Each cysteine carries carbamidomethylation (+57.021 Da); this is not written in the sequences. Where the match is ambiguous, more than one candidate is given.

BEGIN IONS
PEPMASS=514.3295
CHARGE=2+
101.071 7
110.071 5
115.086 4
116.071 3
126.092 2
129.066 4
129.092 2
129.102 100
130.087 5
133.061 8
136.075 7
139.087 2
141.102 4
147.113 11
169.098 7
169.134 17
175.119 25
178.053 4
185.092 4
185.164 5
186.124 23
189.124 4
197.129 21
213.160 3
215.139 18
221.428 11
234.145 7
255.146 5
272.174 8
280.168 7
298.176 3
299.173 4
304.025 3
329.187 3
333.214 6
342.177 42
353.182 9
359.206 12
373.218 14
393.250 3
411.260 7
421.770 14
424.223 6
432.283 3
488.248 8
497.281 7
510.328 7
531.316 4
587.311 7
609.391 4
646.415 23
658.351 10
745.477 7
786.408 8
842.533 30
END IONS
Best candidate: GKPVTLVVSK (prob. 99%)
Modified residues: none
Monoisotopic mass: 1026.6437 Da
Mass error: +0.7 ppm
Backbone bonds with an ion: 7 of 9
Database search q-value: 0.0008
Observed mass: 1026.644 Da
Stretches of unproven order: G1-K2, T5-L6
Assigned peaks: 147.113 -> y1 | 234.145 -> y2 | 333.214 -> y3 | 432.283 -> y4 | 646.415 -> y6 | 745.477 -> y7 | 842.533 -> y8 | 421.770 -> y8++ | 186.124 -> b2 | 129.102 -> y1-H2O | 130.087 -> y1-NH3 | 169.098 -> b2-NH3 | 280.168 -> PVT-H2O internal | 298.176 -> PVT internal | 411.260 -> PVTL internal | 510.328 -> PVTLV internal

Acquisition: Digested with trypsin. Data were collected on Orbitrap Fusion. These are deconvoluted peaks, so an ion of higher charge, the precursor included, can appear at its 1+ m/z.